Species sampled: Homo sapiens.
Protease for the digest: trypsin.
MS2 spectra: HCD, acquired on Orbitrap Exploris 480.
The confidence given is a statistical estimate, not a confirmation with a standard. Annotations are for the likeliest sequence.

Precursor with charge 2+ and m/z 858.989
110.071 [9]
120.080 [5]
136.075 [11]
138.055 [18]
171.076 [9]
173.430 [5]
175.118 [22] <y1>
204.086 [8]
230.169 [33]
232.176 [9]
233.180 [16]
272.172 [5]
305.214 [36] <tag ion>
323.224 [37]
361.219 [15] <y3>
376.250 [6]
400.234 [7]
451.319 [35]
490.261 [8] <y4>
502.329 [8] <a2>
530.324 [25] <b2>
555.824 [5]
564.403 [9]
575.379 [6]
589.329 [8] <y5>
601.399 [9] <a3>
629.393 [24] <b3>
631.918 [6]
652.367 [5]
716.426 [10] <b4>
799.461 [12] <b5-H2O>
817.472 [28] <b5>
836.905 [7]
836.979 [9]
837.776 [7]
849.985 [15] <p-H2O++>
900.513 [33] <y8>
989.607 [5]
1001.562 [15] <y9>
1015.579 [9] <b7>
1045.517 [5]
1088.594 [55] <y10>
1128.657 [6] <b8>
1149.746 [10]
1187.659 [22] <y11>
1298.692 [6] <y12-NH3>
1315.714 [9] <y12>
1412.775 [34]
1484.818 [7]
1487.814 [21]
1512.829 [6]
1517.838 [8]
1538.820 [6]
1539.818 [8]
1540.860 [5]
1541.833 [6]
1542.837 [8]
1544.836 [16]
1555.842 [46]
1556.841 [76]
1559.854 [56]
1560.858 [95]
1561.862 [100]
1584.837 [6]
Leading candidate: [TMTpro]-PQVSTPTLVEVSR
Probability correct: 0.99
Next best: n/a
Modifications: a TMTpro tag on the N-terminus
Elemental formula: C69[13C]7H130N18[15N]2O24
Share of listed intensity explained: 32%
Bonds covered: 10 of 12
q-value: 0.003
Neutral mass: 1715.963 Da
Termini: one end was not made by the enzyme